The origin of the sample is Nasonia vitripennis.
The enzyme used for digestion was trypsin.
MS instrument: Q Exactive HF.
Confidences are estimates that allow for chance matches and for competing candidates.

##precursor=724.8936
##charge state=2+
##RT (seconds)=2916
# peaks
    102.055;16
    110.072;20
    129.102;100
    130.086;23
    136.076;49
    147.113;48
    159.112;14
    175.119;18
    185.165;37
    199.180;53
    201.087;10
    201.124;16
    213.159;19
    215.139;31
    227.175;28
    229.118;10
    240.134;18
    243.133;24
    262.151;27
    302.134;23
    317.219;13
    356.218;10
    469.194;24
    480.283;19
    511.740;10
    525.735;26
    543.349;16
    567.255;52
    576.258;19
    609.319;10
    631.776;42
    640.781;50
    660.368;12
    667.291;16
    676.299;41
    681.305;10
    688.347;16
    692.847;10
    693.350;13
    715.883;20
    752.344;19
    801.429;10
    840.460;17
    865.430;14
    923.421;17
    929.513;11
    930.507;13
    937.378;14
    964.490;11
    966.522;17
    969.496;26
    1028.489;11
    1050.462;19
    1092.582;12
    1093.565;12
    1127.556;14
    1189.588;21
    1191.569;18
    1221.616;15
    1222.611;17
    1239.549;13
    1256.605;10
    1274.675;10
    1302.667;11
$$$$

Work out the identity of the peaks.
129.102 y1-H2O | 136.076 imm(Y) | 147.113 y1 | 969.496 b9 | 130.086 y1-NH3 | 1189.588 b11 | 715.883 precursor-H2O²⁺ | 480.283 y4 | 840.460 b8 | 102.055 a1 | 317.219 y3 | 660.368 y12²⁺ | 1302.667 b12 | 1274.675 a12 | 609.319 y5

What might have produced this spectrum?
ERGEALAIEYGIK
Conf.: high, 99%
Runners-up: nothing close